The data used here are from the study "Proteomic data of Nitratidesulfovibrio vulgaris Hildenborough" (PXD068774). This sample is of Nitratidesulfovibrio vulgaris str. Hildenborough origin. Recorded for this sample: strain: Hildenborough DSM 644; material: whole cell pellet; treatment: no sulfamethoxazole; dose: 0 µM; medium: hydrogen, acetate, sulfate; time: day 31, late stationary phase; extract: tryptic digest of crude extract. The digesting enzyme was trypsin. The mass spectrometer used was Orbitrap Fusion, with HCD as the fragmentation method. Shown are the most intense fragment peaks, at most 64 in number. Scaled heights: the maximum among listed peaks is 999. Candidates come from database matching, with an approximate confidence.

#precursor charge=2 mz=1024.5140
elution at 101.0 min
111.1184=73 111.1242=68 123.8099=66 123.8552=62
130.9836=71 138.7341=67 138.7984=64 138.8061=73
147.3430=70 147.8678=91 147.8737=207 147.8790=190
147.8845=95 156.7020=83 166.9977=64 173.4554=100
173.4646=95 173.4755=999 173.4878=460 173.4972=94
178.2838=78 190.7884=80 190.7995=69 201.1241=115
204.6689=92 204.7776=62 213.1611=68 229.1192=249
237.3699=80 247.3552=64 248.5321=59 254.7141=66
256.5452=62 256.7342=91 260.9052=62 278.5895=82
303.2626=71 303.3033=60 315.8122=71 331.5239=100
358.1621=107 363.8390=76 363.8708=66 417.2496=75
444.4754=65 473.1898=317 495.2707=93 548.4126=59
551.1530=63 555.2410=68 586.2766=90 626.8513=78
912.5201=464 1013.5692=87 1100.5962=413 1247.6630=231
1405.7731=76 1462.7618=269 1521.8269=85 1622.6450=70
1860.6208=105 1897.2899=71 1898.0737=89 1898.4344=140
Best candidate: DLEDISQFSTPAVLDEIR [very strong, 99%]
Modifications: none
Calculated mass: 2047.0110 Da
Mass error: +1.2 ppm
Matched intensity: 30%
Protein match: Tim44-like domain-containing protein (DVU_2771, Q727T3)
Neutral mass: 2047.013 Da
Peak annotations: 417.25 y3 +EIR; 912.52 y8; 1013.57 y9 +T; 1100.60 y10 +S; 1247.66 y11 +F; 1462.76 y13 +SQ; 229.12 b2 +DL; 358.16 b3 +E; 473.19 b4 +D; 586.28 b5 +I; 201.12 a2